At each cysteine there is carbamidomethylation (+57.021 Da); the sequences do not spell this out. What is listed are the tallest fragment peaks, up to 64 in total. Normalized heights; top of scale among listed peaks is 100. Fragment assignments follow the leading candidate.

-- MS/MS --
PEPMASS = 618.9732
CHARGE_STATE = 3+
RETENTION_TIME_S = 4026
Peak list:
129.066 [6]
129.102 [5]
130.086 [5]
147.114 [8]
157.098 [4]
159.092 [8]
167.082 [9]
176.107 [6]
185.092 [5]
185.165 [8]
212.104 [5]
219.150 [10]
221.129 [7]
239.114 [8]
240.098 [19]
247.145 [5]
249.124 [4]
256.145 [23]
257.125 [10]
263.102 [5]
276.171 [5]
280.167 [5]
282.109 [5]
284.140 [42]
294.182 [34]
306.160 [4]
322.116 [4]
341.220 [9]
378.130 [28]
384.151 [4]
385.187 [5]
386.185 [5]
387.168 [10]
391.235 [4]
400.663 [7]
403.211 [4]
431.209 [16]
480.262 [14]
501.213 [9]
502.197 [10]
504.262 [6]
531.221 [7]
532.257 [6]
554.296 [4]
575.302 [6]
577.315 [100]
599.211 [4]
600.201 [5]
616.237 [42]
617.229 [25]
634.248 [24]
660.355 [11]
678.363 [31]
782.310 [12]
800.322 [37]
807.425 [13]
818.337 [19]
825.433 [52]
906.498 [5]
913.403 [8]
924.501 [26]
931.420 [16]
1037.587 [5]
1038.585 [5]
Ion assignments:
147.114,y1
294.182,y2
480.262,y3
577.315,y4
678.363,y5
825.433,y6
924.501,y7
1037.587,y8
257.125,b2
634.248,b5
818.337,b7
931.420,b8
129.102,y1-H2O
130.086,y1-NH3
276.171,y2-H2O
660.355,y5-H2O
807.425,y6-H2O
906.498,y7-H2O
554.296,y9-NH3^2
239.114,b2-H2O
240.098,b2-NH3
386.185,b3-H2O
387.168,b3-NH3
501.213,b4-H2O
502.197,b4-NH3
616.237,b5-H2O
800.322,b7-H2O
913.403,b8-H2O
157.098,internal PS-CO
167.082,internal PS-H2O
185.092,internal PS
219.150,internal VF-CO
221.129,internal FT-CO
247.145,internal VF
249.124,internal FT
256.145,internal PW-CO
263.102,internal FD
284.140,internal PW
378.130,internal FDD
385.187,internal TPW
431.209,internal PWF
532.257,internal FTPW
159.092,imm. W
1038.585,y8 isotope
Best hit: QQFDDPSLVFTPWFK, 99%
Mods: none
Molecular formula: C90H123N19O24
Bonds covered: 10 of 14
Taxon: Gibberella zeae
Residues the ladder does not order: F3-D5, P6-S7

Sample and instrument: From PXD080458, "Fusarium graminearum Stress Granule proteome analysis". The biological source of the sample is Fusarium graminearum. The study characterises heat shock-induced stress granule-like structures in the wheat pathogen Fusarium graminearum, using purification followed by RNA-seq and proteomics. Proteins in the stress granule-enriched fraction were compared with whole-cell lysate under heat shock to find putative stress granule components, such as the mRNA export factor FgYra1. Digestion enzyme: trypsin. Instrument used: Q Exactive.